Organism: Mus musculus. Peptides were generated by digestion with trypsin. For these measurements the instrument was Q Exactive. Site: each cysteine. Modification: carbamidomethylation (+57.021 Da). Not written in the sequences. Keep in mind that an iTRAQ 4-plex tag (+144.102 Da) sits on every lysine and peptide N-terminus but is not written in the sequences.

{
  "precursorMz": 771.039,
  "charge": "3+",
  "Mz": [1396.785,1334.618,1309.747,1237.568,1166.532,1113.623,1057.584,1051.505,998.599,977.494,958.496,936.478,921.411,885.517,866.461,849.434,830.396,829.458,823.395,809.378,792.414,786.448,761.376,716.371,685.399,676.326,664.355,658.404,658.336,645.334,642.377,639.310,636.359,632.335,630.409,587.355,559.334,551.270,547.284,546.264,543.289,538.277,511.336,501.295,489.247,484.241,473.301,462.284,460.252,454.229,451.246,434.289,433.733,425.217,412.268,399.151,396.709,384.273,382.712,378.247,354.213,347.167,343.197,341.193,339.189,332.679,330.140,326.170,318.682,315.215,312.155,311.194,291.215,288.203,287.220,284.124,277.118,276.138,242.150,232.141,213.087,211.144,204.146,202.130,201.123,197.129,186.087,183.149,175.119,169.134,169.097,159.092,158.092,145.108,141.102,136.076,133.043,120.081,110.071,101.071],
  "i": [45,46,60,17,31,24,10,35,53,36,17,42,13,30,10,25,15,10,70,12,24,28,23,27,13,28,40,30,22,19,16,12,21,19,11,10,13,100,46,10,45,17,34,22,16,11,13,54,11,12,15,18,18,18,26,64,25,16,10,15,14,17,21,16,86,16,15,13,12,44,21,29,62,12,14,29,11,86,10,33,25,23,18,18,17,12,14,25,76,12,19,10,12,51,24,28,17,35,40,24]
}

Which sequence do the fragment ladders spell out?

The precursor sits at m/z 771.039 with charge 3+, so the neutral mass is 2310.095 Da.

y series, reading in from the C-terminus, initial value water plus a proton (19.018):
y1 175.119: +156.101 = R
y3 347.167: +172.048 = tentatively D + G, order unknown
y4 460.252: +113.085 = L/I
y5 547.284: +87.032 = S
y6 676.326: +129.042 = E
y7 823.395: +147.069 = F
y8 936.478: +113.083 = L/I
y9 1051.505: +115.027 = D
y10 1166.532: +115.027 = D
y11 1237.568: +71.036 = A
y12 1334.618: +97.050 = P
Taking the last y ion from MH+ leaves 976.48 = an unread stretch

b series, read from the N-terminus, beginning at a proton (1.007):
b1 202.130: +201.123 = G with the terminal +144.10
b2 339.189: +137.059 = H
b4 551.270: +212.081 = tentatively D + P, order unknown
b5 664.355: +113.085 = L/I
b6 792.414: +128.059 = Q
b7 849.434: +57.020 = G
b8 977.494: +128.060 = Q

Putting the steps together: GH<gap 212.081>LQGQPADDLFESL<gap 172.048>R. This is not a full sequence. Any L could be I.

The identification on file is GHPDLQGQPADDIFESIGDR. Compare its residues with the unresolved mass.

Gap 212.081 -> PD (212.080)
Gap 172.048 -> GD (172.048)
The peptide's calculated mass is 2310.100 Da.

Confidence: almost certain, 99%
What each peak is: 551.27 -> b4, 339.19 -> b2, 276.14 -> b4^2+, 175.12 -> y1, 823.40 -> y7, 399.15 -> internal PADD, 145.11 -> cleaved tag, 1334.62 -> y12, 547.28 -> y5, 936.48 -> y8, 110.07 -> imm. H, 664.36 -> b5, 977.49 -> b8, 120.08 -> imm. F, 1051.51 -> y9, 1166.53 -> y10, 311.19 -> a2, 284.12 -> internal PAD, 676.33 -> y6, 849.43 -> b7, 396.71 -> b6^2+, 101.07 -> imm. Q, 792.41 -> b6, 636.36 -> a5, 202.13 -> b1, 425.22 -> b7^2+, 347.17 -> y3, 1237.57 -> y11, 332.68 -> b5^2+, 489.25 -> b8^2+, 330.14 -> y3-NH3, 326.17 -> internal PDL, 639.31 -> internal PDLQGQ, 454.23 -> internal PDLQ, 158.09 -> y1-NH3, 460.25 -> y4